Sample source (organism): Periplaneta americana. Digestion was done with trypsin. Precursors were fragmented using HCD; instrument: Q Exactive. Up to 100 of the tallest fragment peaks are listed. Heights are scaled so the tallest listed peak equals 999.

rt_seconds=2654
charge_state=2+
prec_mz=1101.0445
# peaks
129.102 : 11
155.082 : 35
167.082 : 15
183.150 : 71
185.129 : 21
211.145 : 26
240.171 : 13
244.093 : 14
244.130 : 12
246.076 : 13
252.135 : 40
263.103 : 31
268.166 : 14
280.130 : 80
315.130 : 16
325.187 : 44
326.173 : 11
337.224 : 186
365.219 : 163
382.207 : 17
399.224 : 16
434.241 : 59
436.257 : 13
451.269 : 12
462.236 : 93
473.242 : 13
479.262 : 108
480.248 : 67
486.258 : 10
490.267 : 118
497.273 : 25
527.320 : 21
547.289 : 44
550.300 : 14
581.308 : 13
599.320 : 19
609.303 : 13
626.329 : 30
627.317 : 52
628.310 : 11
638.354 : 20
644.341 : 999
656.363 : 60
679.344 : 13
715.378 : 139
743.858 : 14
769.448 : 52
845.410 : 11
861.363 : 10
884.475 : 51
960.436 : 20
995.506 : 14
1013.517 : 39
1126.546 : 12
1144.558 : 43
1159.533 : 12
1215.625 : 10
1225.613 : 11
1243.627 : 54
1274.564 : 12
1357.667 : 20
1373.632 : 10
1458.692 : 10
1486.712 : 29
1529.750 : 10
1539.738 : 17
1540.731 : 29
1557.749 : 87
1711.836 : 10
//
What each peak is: internal PG 155.082, internal PI-CO 183.150, b2 185.129, internal PI 211.145, internal NE 244.093, internal DK 244.130, internal PGP 252.135, y2-NH3 263.103, internal GPI 268.166, y2 280.130, internal NEA 315.130, internal PIN 325.187, internal PGPI 365.219, internal GPIN 382.207, b4 399.224, y4-NH3 473.242, internal PGPIN 479.262, internal DKEL 486.258, y4 490.267, b5 527.320, y5 547.289, y6-NH3 627.317, b6-H2O 638.354, y6 644.341, b6 656.363, b12^2 679.344, y7 715.378, b13^2 743.858, b7 769.448, b8 884.475, b9-H2O 995.506, b9 1013.517, b10-H2O 1126.546, b10 1144.558, a11 1215.625, b11-H2O 1225.613, b11 1243.627, b12 1357.667, b13 1486.712, a14 1529.750, b14-H2O 1539.738, b14-NH3 1540.731, b14 1557.749, b16 1711.836
Potential peptides:
  LAVDKELDEMVNEAPGPINF, probability 99%
Molecular formula: C97H153N23O33S
Calculated monoisotopic mass: 2200.0722 Da
Mass error: +1.0 ppm
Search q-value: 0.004
Neutral mass: 2200.074 Da
Termini: one end was not made by the enzyme